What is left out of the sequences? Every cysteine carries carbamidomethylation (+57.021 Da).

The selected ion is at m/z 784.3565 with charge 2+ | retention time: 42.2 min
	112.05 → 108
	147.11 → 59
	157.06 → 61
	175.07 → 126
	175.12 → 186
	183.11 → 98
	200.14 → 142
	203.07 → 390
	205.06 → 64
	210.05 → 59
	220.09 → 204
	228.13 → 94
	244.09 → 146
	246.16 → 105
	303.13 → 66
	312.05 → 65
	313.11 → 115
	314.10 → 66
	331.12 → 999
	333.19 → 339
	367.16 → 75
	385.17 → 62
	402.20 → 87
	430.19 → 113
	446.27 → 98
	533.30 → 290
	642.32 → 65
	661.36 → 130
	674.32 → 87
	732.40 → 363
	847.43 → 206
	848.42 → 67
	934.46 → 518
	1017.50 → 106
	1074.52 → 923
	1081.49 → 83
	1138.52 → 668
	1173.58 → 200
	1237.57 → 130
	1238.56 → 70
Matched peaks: 175.12 -> y1 +R, 246.16 -> y2 +A, 333.19 -> y3 +S, 446.27 -> y4 +L, 533.30 -> y5 +S, 661.36 -> y6 +Q, 732.40 -> y7 +A, 847.43 -> y8 +D, 934.46 -> y9 +S, 1081.49 -> y10 +M[+15.9949], 1138.52 -> y11 +G, 1237.57 -> y12 +V, 203.07 -> b2 +SD, 331.12 -> b3 +Q, 430.19 -> b4 +V, 1017.50 -> y10-CH4SO, 1074.52 -> y11-CH4SO, 1173.58 -> y12-CH4SO, 674.32 -> y13-H2O^2+, 313.11 -> b3-H2O, 314.10 -> b3-NH3, 175.07 -> a2, 303.13 -> a3, 402.20 -> a4, 200.14 -> internal-QV-CO, 205.06 -> internal-GM[+15.9949], 228.13 -> internal-QV, 244.09 -> internal-DQ
Putative peptide: SDQVGM[+15.9949]SDAQSLSAR - 0.99
Molecular formula: C60H102N20O27S; Precursor error: +2.6 ppm; Explained intensity: 87%; Bonds covered: 13 of 14; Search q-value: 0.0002; Neutral mass: 1566.698 Da

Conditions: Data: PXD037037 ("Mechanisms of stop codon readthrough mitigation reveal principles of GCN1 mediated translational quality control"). Organisms in this study: Caenorhabditis elegans and Homo sapiens. Proteins were proteolysed with trypsin. Instrument: Q Exactive HF, HCD.